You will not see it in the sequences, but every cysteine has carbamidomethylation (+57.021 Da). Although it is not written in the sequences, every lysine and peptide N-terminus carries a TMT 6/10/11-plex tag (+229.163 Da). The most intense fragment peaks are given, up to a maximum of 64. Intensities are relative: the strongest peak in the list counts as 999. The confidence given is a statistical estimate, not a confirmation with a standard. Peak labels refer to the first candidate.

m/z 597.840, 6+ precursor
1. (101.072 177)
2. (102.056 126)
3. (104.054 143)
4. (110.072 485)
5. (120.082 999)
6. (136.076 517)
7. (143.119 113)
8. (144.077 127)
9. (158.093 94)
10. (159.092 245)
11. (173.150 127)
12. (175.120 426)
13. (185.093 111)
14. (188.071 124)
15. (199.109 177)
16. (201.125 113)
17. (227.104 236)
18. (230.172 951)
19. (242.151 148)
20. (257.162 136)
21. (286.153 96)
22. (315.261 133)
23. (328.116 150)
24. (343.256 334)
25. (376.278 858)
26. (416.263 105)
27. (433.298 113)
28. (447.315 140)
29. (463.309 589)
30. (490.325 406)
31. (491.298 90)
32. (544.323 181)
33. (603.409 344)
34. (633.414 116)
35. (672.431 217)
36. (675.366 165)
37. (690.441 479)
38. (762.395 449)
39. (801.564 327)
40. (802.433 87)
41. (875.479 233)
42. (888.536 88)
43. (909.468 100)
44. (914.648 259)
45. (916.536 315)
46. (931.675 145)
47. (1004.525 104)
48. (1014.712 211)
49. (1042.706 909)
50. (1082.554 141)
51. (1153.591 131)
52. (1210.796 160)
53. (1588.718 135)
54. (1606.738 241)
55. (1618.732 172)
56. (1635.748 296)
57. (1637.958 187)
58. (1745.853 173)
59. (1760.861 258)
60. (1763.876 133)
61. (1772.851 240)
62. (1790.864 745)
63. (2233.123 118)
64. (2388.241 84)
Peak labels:
376.278 y1
463.309 y2
633.414 y4
801.564 b3
914.648 b4
1042.706 b5
1210.796 b7
1014.712 a5
328.116 int PDD
101.072 immonium Q
120.082 immonium F
136.076 immonium Y
230.172 intact tag
Rank 1: KLTLQPATTGPDDIAFLQYTGGTTGISK (0.85)
Modified residues: only the fixed ones
Molecular formula: C153[13C]12H268N35[15N]3O49
Bond coverage: 7 of 27
Taxon: Cupriavidus necator
Precursor neutral mass: 3580.996 Da
Order not shown by the fragments: K1-T3, P6-A7, T8-T24, G25-I26

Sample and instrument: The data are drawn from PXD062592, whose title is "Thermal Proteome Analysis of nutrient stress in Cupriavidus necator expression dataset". The specimen is from Cupriavidus necator H16. Sample details: strain: H16; material: cells. The proteins had been digested by trypsin. The peptides were measured on Q Exactive. Fragment m/z values are singly charged equivalents where a charge could be assigned, and as recorded otherwise.